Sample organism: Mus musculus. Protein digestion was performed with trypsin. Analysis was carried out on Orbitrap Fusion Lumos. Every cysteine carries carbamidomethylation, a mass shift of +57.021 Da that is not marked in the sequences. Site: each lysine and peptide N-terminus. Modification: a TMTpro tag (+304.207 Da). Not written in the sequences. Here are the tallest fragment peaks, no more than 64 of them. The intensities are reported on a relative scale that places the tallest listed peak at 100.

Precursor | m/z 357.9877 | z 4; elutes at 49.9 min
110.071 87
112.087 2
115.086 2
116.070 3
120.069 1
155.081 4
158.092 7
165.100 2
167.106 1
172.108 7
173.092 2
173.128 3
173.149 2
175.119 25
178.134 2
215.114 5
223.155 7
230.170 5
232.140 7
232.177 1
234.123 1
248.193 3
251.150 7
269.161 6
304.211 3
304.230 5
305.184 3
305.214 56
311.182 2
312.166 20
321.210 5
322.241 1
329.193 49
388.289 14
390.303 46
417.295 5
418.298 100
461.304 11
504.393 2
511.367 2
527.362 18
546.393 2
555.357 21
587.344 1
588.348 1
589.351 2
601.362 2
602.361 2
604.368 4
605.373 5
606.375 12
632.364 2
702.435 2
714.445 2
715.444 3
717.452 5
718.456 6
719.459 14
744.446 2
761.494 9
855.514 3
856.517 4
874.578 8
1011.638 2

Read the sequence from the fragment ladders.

The neutral mass of the precursor (m/z 357.9877, 4+) is 1427.922 Da.

y series, reading in from the C-terminus, initial value water plus a proton (19.018):
y1 175.119: +156.101 = R
y2 232.140: +57.021 = G
y3 329.193: +97.053 = P
y4 761.494: +432.301 = K(+304.21)
y5 874.578: +113.084 = L/I
y6 1011.638: +137.060 = H
Going from the last y ion to the whole peptide (MH+): 417.29 = L/I with the terminal +304.21

Series: b; read from: N-terminus; start: a proton (1.007):
b1 418.298: +417.291 = L/I with the terminal +304.21
b2 555.357: +137.059 = H

With a calculated mass of 1427.922 Da, LHLKPGR is the matched peptide. The steps do not tell L from I, so the letters chosen there are not shown by the ladders.

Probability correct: 0.99
Matched peaks:
| m/z | ion |
|---|---|
| 110.07 | imm(H) |
| 112.09 | imm(R-NH3) |
| 155.08 | int(PG) |
| 158.09 | y1-NH3 |
| 165.10 | y3^2+ |
| 175.12 | y1 |
| 215.11 | y2-NH3 |
| 223.16 | int(HL-CO) |
| 232.14 | y2 |
| 251.15 | int(HL) |
| 305.21 | cleaved tag |
| 311.18 | y3-H2O |
| 312.17 | y3-NH3 |
| 329.19 | y3 |
| 390.30 | a1 |
| 418.30 | b1 |
| 527.36 | a2 |
| 546.39 | int(LK) |
| 555.36 | b2 |
| 761.49 | y4 |
| 874.58 | y5 |
| 1011.64 | y6 |